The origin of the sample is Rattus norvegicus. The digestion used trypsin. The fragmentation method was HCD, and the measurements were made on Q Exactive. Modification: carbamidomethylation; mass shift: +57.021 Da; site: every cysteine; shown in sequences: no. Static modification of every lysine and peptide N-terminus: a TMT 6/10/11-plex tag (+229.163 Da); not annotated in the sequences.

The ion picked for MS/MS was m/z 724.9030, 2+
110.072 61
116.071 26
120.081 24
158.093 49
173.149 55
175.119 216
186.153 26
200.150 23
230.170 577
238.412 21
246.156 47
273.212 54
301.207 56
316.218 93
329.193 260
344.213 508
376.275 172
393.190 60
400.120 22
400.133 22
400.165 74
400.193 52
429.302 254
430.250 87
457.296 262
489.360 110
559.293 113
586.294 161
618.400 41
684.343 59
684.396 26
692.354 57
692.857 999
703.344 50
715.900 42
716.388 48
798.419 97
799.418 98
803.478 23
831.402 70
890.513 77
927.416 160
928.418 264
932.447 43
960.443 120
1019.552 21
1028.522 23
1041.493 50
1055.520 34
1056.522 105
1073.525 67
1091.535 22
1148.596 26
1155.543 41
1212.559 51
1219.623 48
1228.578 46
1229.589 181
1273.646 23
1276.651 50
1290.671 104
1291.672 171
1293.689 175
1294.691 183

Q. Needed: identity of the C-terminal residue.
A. Residue: lysine (K).

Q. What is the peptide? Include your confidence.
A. AEESGQELK [99%]

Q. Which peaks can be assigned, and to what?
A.
tag ion	230.170
a1	273.212
b1	301.207
y1	376.275
b2	430.250
y2	489.360
b3	559.293
y3	618.400
b5	703.344
precursor-18(2+)	715.900
precursor-17(2+)	716.388
y5	803.478
b6	831.402
y6	890.513
a7	932.447
b7	960.443
y7	1019.552
b8-18	1055.520
b8	1073.525
y8	1148.596

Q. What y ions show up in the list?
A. y1, y2, y3, y5, y6, y7 and y8.

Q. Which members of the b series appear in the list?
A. b1, b2, b3, b5, b6, b7 and b8.

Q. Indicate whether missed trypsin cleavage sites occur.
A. Missed sites: 0.

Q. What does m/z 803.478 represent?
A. mz=803.478; ion=y5; description=the last 5 residues (GQELK), charge 1+